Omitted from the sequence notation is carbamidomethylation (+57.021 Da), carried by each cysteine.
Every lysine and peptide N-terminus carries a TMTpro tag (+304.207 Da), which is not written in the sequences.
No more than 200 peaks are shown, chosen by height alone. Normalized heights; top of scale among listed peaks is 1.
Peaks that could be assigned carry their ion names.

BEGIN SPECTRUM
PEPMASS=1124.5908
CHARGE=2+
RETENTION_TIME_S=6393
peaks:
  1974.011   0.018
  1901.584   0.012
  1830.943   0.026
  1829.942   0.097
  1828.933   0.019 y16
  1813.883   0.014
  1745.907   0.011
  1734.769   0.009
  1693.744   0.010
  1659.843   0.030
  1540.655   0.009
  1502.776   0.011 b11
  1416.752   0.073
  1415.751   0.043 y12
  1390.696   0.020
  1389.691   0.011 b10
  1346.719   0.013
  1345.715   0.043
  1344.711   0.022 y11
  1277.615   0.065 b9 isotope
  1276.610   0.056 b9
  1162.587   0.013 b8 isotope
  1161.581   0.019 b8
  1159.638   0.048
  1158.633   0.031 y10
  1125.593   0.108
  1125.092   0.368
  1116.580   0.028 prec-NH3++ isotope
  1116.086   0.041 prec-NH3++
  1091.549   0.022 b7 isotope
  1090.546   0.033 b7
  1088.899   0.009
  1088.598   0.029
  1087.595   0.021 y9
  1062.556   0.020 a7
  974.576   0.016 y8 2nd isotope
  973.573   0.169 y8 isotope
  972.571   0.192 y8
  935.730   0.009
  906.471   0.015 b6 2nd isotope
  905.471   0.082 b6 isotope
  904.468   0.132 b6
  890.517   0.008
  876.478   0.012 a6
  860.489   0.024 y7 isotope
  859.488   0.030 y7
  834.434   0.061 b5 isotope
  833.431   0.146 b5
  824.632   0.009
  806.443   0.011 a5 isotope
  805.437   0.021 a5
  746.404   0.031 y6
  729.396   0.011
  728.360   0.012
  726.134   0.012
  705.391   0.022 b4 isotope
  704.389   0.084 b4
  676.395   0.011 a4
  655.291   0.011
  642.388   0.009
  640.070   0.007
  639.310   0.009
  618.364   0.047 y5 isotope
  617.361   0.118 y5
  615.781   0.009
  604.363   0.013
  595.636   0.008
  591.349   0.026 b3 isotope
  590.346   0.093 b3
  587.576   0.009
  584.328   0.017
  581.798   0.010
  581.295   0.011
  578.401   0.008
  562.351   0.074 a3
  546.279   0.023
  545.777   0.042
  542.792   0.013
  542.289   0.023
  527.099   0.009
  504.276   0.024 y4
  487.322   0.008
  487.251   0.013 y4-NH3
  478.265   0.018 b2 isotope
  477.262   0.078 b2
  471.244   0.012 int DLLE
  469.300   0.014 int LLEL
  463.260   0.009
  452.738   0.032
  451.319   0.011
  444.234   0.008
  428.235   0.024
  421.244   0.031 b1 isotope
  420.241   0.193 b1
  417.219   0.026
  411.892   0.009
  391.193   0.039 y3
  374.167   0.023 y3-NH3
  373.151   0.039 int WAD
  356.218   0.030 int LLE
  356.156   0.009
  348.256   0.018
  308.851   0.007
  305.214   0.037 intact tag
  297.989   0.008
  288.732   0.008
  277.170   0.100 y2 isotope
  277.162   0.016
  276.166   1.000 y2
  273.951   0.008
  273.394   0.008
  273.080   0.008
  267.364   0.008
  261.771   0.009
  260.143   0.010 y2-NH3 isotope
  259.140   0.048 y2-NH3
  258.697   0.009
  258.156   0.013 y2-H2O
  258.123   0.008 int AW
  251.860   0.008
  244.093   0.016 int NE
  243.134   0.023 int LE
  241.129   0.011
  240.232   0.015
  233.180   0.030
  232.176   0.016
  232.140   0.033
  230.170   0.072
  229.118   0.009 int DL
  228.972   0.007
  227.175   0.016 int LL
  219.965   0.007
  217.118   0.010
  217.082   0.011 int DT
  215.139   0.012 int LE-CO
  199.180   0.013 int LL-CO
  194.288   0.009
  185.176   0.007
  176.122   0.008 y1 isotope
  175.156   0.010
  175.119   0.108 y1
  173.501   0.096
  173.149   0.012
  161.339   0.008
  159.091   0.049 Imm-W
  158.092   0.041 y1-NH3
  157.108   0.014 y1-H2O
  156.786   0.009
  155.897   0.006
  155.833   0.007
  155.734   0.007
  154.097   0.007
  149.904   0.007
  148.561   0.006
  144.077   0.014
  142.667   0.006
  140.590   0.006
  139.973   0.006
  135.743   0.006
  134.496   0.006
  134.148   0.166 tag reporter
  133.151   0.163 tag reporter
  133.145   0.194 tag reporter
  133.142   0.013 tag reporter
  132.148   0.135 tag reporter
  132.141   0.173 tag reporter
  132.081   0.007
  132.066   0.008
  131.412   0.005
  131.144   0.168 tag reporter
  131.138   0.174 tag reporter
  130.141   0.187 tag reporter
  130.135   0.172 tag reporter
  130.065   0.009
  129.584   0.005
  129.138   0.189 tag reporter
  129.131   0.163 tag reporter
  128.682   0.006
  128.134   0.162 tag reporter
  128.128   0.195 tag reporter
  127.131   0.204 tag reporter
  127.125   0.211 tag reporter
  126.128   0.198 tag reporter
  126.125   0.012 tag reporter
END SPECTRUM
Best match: DGLNEAWADLLELIDTR 99%
Elemental formula: C93[13C]7H159N23[15N]2O33
Theoretical neutral mass: 2247.1708 Da
Precursor mass error: -1.7 ppm
Share of listed intensity explained: 78%
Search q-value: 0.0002
Protein match: Spectrin beta chain (Sptbn1, A6JQC5)
Position in protein: 1781-1797
Neutral mass: 2247.167 Da
Stretches of unproven order: none

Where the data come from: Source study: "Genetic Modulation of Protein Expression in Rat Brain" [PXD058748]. Species of origin: Rattus norvegicus. The sample: material: whole brain. enzyme=trypsin. The measurements used Orbitrap Fusion as the mass spectrometer and HCD for fragmentation.